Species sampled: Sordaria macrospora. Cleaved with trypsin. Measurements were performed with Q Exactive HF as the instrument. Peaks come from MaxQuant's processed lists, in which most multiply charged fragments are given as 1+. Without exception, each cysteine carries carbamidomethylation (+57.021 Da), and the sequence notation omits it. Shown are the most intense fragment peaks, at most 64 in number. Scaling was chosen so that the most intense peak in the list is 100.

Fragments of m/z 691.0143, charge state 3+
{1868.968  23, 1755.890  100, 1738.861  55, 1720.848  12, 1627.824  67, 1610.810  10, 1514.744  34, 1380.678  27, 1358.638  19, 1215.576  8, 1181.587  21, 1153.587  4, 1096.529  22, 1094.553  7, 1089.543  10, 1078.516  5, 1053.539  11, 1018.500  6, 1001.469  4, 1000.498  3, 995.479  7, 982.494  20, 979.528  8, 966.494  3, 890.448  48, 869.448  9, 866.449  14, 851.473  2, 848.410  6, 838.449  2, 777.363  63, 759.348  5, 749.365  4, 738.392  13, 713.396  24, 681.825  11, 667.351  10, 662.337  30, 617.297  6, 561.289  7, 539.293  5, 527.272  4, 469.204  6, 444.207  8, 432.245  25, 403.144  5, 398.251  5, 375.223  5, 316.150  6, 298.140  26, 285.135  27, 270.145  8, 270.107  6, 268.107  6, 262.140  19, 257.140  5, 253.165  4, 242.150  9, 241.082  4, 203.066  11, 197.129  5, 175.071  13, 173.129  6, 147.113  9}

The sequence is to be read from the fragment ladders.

The precursor is at m/z 691.0143, its charge is 3+, and its neutral mass is 2070.021 Da.

The y ions, taken from the C-terminus, build up from water plus a proton (19.018):
y1 147.113: +128.095 = K
y2 262.140: +115.027 = D
y3 375.223: +113.083 = L/I
y4 432.245: +57.022 = G
y5 561.289: +129.044 = E
y6 662.337: +101.048 = T
y7 777.363: +115.026 = D
y8 890.448: +113.085 = L/I
y9 1018.500: +128.052 = Q
y10 1089.543: +71.043 = A
y ion 1358.638: +269.095 = unidentified residues
y ion 1514.744: +156.106 = R
y ion 1627.824: +113.080 = L/I
y ion 1755.890: +128.066 = Q
y ion 1868.968: +113.078 = L/I
Going from the last y ion to the whole peptide (MH+): 202.06 = a gap that may be A + M, or D + S (this step gives no order)

b ions: N-terminus first, starting mass one proton (1.007):
b2 203.066: +202.059 = a gap that may be A + M, or D + S (this step gives no order)
b3 316.150: +113.084 = L/I
b4 444.207: +128.057 = Q
b6 713.396: +269.189 = a gap that may be L/I + R (this step gives no order)
b ion 982.494: +269.098 = unidentified residues
b ion 1053.539: +71.045 = A
b ion 1181.587: +128.048 = Q

Reading, N- to C-terminus: [202.059 Da]LQLR[269.098 Da]AQLDTEGLDK (unresolved stretches are given as masses). I and L are not distinguished.

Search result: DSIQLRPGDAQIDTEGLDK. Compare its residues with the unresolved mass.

Gap 202.059 -> DS (202.059)
Gap 269.098 -> PGD (269.101)
Its calculated mass is 2070.023 Da, and the precursor gives 2070.021.

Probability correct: 99%
Annotation: 147.113 -> y1 | 175.071 -> a2 | 203.066 -> b2 | 242.150 -> int(IQ) | 262.140 -> y2 | 270.107 -> int(PGD) | 298.140 -> b3-H2O | 316.150 -> b3 | 375.223 -> y3 | 398.251 -> int(QLR) | 403.144 -> int(DTEG) | 432.245 -> y4 | 444.207 -> b4 | 469.204 -> int(PGDAQ) | 527.272 -> b10²⁺ | 561.289 -> y5 | 662.337 -> y6 | 713.396 -> b6 | 749.365 -> y14-NH3²⁺ | 759.348 -> y7-H2O | 777.363 -> y7 | 869.448 -> y16-H2O²⁺ | 890.448 -> y8 | 982.494 -> b9 | 1000.498 -> y9-H2O | 1001.469 -> y9-NH3 | 1018.500 -> y9 | 1053.539 -> b10 | 1089.543 -> y10 | 1181.587 -> b11 | 1358.638 -> y13 | 1514.744 -> y14 | 1610.810 -> y15-NH3 | 1627.824 -> y15 | 1738.861 -> y16-NH3 | 1755.890 -> y16 | 1868.968 -> y17